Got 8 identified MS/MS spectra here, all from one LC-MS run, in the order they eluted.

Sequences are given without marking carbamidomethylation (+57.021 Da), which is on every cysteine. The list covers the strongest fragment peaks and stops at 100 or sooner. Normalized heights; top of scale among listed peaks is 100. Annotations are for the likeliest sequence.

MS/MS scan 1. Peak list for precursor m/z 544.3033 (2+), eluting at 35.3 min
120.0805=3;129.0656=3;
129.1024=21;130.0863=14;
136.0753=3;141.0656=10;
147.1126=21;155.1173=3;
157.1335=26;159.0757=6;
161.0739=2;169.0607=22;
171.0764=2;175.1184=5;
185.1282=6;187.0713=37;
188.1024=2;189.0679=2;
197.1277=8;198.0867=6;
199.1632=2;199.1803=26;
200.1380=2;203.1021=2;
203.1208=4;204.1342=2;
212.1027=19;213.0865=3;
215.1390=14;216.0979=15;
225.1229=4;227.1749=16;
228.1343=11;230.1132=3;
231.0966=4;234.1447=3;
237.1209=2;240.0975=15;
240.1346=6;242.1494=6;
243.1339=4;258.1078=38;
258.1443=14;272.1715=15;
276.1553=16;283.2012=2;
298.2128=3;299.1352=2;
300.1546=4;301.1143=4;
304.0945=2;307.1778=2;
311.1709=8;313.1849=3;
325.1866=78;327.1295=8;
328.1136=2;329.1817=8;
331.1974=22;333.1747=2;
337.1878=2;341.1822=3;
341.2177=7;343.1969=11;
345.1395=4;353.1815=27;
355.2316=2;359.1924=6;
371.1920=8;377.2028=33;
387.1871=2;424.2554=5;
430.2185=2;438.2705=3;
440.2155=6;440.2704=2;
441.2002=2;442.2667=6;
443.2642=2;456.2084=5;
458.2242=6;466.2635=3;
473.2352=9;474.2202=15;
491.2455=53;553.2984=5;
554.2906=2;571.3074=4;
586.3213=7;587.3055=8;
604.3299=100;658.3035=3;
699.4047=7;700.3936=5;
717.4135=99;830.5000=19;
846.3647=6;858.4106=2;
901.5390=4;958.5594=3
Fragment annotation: 147.11 (y1 +K), 276.16 (y2 +E), 377.20 (y3 +T), 491.25 (y4 +N), 604.33 (y5 +I), 717.41 (y6 +I), 830.50 (y7 +I), 901.54 (y8 +A), 958.56 (y9 +G), 187.07 (b2 +EG), 258.11 (b3 +A), 371.19 (b4 +I), 129.10 (y1-H2O), 130.09 (y1-NH3), 258.14 (y2-H2O), 359.19 (y3-H2O), 473.24 (y4-H2O), 474.22 (y4-NH3), 586.32 (y5-H2O), 587.31 (y5-NH3), 699.40 (y6-H2O), 700.39 (y6-NH3), 442.27 (y8-H2O 2+), 169.06 (b2-H2O), 240.10 (b3-H2O), 353.18 (b4-H2O), 466.26 (b5-H2O), 159.08 (a2), 230.11 (a3), 343.20 (a4), 129.07 (int. GA), 157.13 (int. AI-CO), 185.13 (int. AI), 188.10 (int. NT-CO), 198.09 (int. NT-H2O), 199.18 (int. II-CO), 200.14 (int. IN-CO), 203.10 (int. TE-CO), 213.09 (int. TE-H2O), 216.10 (int. NT), 227.17 (int. II), 228.13 (int. IN), 231.10 (int. TE), 242.15 (int. GAI), 298.21 (int. AII), 311.17 (int. INT-H2O), 327.13 (int. NTE-H2O), 329.18 (int. INT), 341.22 (int. IIN), 345.14 (int. NTE), 355.23 (int. GAII), 458.22 (int. INTE)
Leading candidate: EGAIIINTEK
Estimated confidence: confident
Calculated mass: 1086.5921 Da | Measured neutral mass: 1086.592 Da | Order not fixed by the main ion series: none

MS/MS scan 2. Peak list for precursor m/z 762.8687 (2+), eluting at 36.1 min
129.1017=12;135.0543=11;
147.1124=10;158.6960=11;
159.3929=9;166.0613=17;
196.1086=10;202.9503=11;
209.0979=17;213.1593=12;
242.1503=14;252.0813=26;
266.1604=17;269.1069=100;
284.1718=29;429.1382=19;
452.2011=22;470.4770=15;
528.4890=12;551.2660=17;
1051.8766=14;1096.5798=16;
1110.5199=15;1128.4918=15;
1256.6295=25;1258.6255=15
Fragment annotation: 147.11 (y1 +K), 284.17 (y2 +H), 1256.63 (y11), 269.11 (b2 +MH), 429.14 (b3 +C), 1128.49 (b10), 129.10 (y1-H2O), 266.16 (y2-H2O), 213.16 (int. VL)
Leading candidate: MHCSVLAEEAIHK
Estimated confidence: probable
Calculated mass: 1523.7225 Da | Measured neutral mass: 1523.723 Da | Order not fixed by the main ion series: M1-H2, S4-A10

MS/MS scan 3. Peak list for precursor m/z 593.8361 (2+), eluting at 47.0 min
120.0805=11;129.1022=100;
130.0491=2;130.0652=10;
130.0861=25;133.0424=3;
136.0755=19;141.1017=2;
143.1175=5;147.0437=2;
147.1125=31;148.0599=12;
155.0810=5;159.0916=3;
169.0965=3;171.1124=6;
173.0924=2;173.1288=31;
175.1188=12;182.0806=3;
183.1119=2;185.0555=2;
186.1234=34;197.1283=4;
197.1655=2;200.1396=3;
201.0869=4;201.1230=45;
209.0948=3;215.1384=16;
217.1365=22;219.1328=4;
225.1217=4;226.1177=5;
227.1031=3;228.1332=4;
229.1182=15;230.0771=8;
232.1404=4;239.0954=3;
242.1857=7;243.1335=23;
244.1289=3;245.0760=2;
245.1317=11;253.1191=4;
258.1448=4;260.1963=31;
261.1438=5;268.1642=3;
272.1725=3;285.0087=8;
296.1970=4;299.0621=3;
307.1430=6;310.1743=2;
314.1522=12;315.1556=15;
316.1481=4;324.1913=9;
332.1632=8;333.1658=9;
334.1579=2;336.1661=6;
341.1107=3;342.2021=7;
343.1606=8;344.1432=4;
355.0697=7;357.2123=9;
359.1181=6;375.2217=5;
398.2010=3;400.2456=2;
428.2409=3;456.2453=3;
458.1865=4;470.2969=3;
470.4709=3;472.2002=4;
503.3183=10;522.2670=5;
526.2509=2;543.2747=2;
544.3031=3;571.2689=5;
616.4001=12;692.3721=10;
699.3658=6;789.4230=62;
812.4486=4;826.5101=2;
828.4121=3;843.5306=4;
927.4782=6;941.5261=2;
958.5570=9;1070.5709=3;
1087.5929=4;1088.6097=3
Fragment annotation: 147.11 (y1 +K), 260.20 (y2 +I), 375.22 (y3 +D), 503.32 (y4 +K), 616.40 (y5 +I), 843.53 (y7 +NI), 958.56 (y8 +D), 1087.59 (y9 +E), 544.30 (y9 2+), 229.12 (b2 +VE), 344.14 (b3 +D), 458.19 (b4 +N), 571.27 (b5 +I), 812.45 (b7 +IK), 927.48 (b8 +D), 129.10 (y1-H2O), 130.09 (y1-NH3), 242.19 (y2-H2O), 357.21 (y3-H2O), 826.51 (y7-NH3), 941.53 (y8-NH3), 1070.57 (y9-NH3), 201.12 (a2), 316.15 (a3), 543.27 (a5), 341.11 (int. EDN-H2O), 343.16 (int. DNI), 359.12 (int. EDN), 456.25 (int. DNII), 470.30 (int. IIKD), 472.20 (int. EDNI)
Leading candidate: VEDNIIKDIK
Estimated confidence: confident
Calculated mass: 1185.6605 Da | Measured neutral mass: 1185.658 Da | Order not fixed by the main ion series: none

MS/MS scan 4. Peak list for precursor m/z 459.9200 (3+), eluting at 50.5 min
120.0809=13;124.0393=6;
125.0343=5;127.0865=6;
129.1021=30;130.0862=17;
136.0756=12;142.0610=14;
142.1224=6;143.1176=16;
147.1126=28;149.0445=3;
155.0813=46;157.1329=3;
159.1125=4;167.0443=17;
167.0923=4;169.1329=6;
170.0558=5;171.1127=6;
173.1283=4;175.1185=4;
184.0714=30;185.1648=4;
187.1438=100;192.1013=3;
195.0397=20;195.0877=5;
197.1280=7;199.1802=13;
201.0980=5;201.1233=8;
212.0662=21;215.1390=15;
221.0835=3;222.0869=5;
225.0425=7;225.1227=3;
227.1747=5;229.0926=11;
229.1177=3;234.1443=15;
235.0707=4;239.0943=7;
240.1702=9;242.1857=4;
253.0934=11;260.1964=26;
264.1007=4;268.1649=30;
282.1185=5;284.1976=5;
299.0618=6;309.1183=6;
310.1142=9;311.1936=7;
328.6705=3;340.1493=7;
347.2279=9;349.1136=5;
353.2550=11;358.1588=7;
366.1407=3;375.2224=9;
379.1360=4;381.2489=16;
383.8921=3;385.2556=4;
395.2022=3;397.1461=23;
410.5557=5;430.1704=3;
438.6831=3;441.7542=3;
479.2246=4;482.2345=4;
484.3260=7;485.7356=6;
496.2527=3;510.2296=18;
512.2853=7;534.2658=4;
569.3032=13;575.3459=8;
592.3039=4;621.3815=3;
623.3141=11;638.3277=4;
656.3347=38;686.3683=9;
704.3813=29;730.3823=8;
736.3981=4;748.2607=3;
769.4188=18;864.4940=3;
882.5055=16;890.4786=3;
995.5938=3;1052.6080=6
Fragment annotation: 147.11 (y1 +K), 260.20 (y2 +L), 375.22 (y3 +D), 512.29 (y4 +H), 569.30 (y5 +G), 656.33 (y6 +S), 328.67 (y6 2+), 769.42 (y7 +I), 882.51 (y8 +L), 441.75 (y8 2+), 995.59 (y9 +I), 1052.61 (y10 +G), 383.89 (y11 3+ +P), 229.09 (b2 +NN), 496.25 (b5 +PGI), 129.10 (y1-H2O), 130.09 (y1-NH3), 242.19 (y2-H2O), 638.33 (y6-H2O), 864.49 (y8-H2O), 212.07 (b2-NH3), 309.12 (b3-NH3), 366.14 (b4-NH3), 479.22 (b5-NH3), 592.30 (b6-NH3), 201.10 (a2), 268.16 (int. PGI), 282.12 (int. SGH), 284.20 (int. GIL), 310.11 (int. GHD), 381.25 (int. PGIL), 395.20 (int. ISGH), 397.15 (int. SGHD)
Leading candidate: NNPGILISGHDLK
Estimated confidence: confident
Calculated mass: 1376.7412 Da | Measured neutral mass: 1376.738 Da | Order not fixed by the main ion series: none

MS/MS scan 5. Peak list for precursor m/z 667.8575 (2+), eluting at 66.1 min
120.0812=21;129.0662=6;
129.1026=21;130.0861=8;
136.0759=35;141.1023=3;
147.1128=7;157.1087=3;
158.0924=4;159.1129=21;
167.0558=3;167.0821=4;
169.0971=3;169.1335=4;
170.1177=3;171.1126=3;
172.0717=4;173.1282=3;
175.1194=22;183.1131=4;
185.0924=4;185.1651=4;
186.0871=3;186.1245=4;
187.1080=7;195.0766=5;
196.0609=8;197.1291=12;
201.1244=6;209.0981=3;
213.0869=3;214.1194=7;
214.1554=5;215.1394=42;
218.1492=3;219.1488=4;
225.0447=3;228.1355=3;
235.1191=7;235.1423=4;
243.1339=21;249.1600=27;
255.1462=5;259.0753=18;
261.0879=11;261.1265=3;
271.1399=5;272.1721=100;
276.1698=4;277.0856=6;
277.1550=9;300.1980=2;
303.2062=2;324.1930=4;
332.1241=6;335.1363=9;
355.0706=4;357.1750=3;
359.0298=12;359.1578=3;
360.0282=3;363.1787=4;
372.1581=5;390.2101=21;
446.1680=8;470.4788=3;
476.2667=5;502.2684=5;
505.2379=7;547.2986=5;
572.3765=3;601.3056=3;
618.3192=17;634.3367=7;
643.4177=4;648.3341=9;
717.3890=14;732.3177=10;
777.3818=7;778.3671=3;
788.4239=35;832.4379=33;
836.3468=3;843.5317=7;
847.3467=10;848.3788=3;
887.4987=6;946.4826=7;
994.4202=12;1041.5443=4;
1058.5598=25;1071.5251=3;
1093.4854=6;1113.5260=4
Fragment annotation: 175.12 (y1 +R), 390.21 (y4 +SGA), 505.24 (y5 +D), 788.42 (y8 +AVL), 887.50 (y9 +V), 1058.56 (y11 +GN), 277.16 (b2 +LY), 618.32 (b6), 717.39 (b7 +V), 157.11 (y1-H2O), 158.09 (y1-NH3), 1041.54 (y11-NH3), 601.31 (b6-NH3), 249.16 (a2), 271.14 (int. GNV), 335.14 (int. YGN), 136.08 (Y immonium)
Leading candidate: LYGNVAVLDSGAR
Estimated confidence: confident
Calculated mass: 1333.6990 Da | Measured neutral mass: 1333.700 Da | Order not fixed by the main ion series: L1-Y2, G3-N4, S10-A12

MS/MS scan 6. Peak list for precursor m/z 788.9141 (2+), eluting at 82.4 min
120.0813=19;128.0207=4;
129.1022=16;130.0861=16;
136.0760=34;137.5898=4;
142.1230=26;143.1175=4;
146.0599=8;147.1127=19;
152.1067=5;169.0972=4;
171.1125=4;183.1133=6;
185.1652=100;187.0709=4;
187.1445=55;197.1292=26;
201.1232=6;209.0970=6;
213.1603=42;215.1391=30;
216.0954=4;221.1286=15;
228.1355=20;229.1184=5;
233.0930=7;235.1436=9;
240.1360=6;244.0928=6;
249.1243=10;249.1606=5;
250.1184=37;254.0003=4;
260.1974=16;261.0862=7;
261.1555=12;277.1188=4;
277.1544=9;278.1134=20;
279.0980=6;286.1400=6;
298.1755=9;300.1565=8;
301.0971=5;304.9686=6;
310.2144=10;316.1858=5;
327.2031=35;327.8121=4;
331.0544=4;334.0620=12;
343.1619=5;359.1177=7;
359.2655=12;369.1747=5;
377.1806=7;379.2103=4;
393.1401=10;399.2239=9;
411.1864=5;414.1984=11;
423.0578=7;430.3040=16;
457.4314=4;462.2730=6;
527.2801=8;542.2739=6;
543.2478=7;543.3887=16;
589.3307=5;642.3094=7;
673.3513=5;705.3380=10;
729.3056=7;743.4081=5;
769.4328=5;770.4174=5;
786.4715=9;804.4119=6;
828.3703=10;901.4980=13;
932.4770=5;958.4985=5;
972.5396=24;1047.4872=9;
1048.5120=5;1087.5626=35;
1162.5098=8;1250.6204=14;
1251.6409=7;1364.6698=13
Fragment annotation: 147.11 (y1 +K), 260.20 (y2 +I), 359.27 (y3 +V), 430.30 (y4 +A), 543.39 (y5 +L), 786.47 (y7 +QD), 901.50 (y8 +D), 972.54 (y9 +A), 1087.56 (y10 +D), 1250.62 (y11 +Y), 1364.67 (y12 +N), 213.16 (b2 +VI), 327.20 (b3 +N), 129.10 (y1-H2O), 130.09 (y1-NH3), 185.17 (a2), 300.16 (int. DLA), 359.12 (int. DQD), 393.14 (int. NYD), 399.22 (int. DLAV), 136.08 (Y immonium)
Leading candidate: VINYDADQDLAVIK
Estimated confidence: confident
Calculated mass: 1575.8144 Da | Measured neutral mass: 1575.814 Da | Order not fixed by the main ion series: V1-I2, Q8-D9

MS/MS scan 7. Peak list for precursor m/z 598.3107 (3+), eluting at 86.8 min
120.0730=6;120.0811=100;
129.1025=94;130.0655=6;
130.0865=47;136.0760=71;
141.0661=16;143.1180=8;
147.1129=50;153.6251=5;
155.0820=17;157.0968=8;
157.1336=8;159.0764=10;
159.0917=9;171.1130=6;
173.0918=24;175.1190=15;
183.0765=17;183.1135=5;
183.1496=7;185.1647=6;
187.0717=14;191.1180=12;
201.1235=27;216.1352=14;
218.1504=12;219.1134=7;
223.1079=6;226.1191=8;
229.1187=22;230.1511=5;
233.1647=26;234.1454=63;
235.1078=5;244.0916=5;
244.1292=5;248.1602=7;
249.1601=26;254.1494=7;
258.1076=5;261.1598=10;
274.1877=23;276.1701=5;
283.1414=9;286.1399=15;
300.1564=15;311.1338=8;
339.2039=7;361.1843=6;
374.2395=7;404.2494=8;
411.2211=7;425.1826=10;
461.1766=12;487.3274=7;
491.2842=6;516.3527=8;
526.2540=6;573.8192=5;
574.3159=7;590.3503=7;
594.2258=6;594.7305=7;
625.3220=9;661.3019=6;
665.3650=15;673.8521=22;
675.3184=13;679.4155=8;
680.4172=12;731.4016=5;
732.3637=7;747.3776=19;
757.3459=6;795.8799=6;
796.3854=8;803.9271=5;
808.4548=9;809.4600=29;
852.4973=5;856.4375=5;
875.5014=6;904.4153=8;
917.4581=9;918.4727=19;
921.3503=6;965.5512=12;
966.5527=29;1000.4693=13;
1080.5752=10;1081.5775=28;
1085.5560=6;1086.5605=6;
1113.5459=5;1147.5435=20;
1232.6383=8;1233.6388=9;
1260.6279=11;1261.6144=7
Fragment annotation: 147.11 (y1 +K), 234.15 (y2 +S), 404.25 (y4 +GI), 491.28 (y5 +S), 590.35 (y6 +V), 673.85 (y13 2+), 747.38 (y14 2+ +F), 803.93 (y15 2+ +I), 187.07 (b2 +AD), 300.16 (b3 +I), 129.10 (y1-H2O), 130.09 (y1-NH3), 216.14 (y2-H2O), 159.08 (a2), 226.12 (int. VSG-H2O), 244.13 (int. VSG), 258.11 (int. AEG), 120.08 (F immonium)
Leading candidate: ADIFAEGDRIDVSGISK
Estimated confidence: probable
Calculated mass: 1791.9003 Da | Measured neutral mass: 1791.910 Da | Order not fixed by the main ion series: A1-D2, A5-D11, G14-I15

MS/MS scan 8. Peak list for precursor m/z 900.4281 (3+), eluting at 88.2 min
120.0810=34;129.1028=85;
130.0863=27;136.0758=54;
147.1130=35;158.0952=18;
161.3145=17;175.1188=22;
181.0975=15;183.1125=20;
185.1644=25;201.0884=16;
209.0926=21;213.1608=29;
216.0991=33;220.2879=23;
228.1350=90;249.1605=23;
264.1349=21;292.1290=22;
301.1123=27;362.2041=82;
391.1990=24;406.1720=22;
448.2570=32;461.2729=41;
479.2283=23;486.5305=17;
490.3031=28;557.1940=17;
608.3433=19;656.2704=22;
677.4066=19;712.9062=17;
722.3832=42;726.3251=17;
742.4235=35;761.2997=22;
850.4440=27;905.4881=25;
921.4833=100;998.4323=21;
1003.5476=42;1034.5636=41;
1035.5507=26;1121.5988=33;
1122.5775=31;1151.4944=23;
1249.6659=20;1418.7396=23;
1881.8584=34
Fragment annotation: 147.11 (y1 +K), 362.20 (y3 +SQ), 461.27 (y4 +V), 608.34 (y5 +F), 722.38 (y6 +N), 850.44 (y7 +Q), 921.48 (y8 +A), 1034.56 (y9 +I), 1121.60 (y10 +S), 1249.67 (y11 +Q), 228.14 (b2 +IN), 391.20 (b3 +Y), 1151.49 (b10), 129.10 (y1-H2O), 130.09 (y1-NH3), 216.10 (int. QS), 264.13 (int. YQ-CO), 292.13 (int. YQ), 406.17 (int. NYQ), 120.08 (F immonium), 136.08 (Y immonium)
Leading candidate: INYQNAQGDM[Oxidation]PTTQSIAQNFVSQK
Estimated confidence: confident
Calculated mass: 2698.2657 Da | Measured neutral mass: 2698.262 Da | Order not fixed by the main ion series: I1-N2, Q4-M10, P11-T13, S22-Q23

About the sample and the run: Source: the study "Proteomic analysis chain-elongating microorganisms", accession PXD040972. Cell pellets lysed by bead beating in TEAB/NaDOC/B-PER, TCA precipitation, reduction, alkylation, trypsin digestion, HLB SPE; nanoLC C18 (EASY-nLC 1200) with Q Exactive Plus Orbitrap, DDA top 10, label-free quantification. Protein digestion was performed with trypsin. Precursors were fragmented using HCD.